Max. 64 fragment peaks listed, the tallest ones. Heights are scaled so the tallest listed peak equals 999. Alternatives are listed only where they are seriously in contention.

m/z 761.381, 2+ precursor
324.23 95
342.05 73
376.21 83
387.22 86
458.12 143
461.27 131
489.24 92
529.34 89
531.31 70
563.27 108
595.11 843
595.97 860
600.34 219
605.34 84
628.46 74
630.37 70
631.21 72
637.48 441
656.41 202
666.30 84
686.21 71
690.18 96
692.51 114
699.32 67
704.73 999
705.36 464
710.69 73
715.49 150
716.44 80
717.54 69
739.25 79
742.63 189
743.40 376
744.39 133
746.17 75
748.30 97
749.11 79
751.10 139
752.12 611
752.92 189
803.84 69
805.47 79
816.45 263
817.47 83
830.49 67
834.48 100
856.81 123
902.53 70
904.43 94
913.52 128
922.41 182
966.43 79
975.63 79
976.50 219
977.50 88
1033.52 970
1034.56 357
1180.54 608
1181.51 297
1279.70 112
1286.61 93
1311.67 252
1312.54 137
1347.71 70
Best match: LPMFGC(+57.02)TDAAAVLR, firm, 99%
Matched intensity: 51%; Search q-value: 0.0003; Stretches of unproven order: V12-L13
Ion assignments: 387.22 is y3; 529.34 is y5; 600.34 is y6; 715.49 is y7; 816.45 is y8; 976.50 is y9; 1033.52 is y10; 1180.54 is y11; 1311.67 is y12; 656.41 is y12(2+); 704.73 is y13(2+); 342.05 is b3; 489.24 is b4; 922.41 is b8; 1347.71 is b13; 324.23 is b3-H2O; 904.43 is b8-H2O; 461.27 is a4; 752.12 is p-H2O(2+); 716.44 is y7 M+1; 817.47 is y8 M+1; 977.50 is y9 M+1; 1034.56 is y10 M+1; 1181.51 is y11 M+1; 1312.54 is y12 M+1

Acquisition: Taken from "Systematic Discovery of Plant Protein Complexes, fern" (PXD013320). Sampled organism(s): Ceratopteris richardii. Conditions of this sample: run type: fraction series; material: frond extract; extract: native extract, size exclusion chromatography. Digest: trypsin. Measurements were performed with Orbitrap Fusion as the instrument. The fragment scans are low resolution (about ±0.5 m/z).